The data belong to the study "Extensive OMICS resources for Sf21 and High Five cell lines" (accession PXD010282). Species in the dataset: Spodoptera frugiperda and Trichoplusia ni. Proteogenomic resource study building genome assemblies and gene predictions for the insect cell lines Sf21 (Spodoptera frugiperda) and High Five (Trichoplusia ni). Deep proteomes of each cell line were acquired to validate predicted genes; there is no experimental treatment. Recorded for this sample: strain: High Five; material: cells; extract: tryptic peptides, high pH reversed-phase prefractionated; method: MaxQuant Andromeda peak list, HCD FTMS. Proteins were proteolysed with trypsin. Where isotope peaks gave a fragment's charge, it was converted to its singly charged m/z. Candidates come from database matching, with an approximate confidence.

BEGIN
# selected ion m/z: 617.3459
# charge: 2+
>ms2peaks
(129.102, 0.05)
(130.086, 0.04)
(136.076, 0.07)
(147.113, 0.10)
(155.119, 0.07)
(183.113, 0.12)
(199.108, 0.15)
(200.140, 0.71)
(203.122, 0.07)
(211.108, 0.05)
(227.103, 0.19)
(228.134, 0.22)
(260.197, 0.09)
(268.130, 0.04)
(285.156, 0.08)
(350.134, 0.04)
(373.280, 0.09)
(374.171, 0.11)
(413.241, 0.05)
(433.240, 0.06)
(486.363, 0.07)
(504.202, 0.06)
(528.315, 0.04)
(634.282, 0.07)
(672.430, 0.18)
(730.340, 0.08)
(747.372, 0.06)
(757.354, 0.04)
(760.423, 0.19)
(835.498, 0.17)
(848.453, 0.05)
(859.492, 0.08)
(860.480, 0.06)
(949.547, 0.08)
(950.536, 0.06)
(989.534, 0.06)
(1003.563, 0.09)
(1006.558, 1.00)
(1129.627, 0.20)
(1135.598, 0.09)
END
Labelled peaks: 147.113 -> y1, 260.197 -> y2, 373.280 -> y3, 486.363 -> y4, 672.430 -> y6, 835.498 -> y7, 949.547 -> y8, 1006.558 -> y9, 228.134 -> b2, 285.156 -> b3, 129.102 -> y1-H2O, 130.086 -> y1-NH3, 989.534 -> y9-NH3, 211.108 -> b2-NH3, 268.130 -> b3-NH3, 200.140 -> a2, 350.134 -> int(YGE), 413.241 -> int(GEII), 136.076 -> imm Y
Rank 1: NLGNYGEIIIK - very strong
Formula: C56H92N14O17
Monoisotopic mass: 1232.6765 Da
Share of listed intensity explained: 62%
Bond coverage: 8 of 10
From protein: Vacuolar fusion protein CCZ1 homolog isoform X1 (LOC113498658, A0A7E5W212)
Protein positions: 390-400
Species: Trichoplusia ni
Neutral mass: 1232.677 Da
Residues whose order the peaks leave open: N1-L2, G6-E7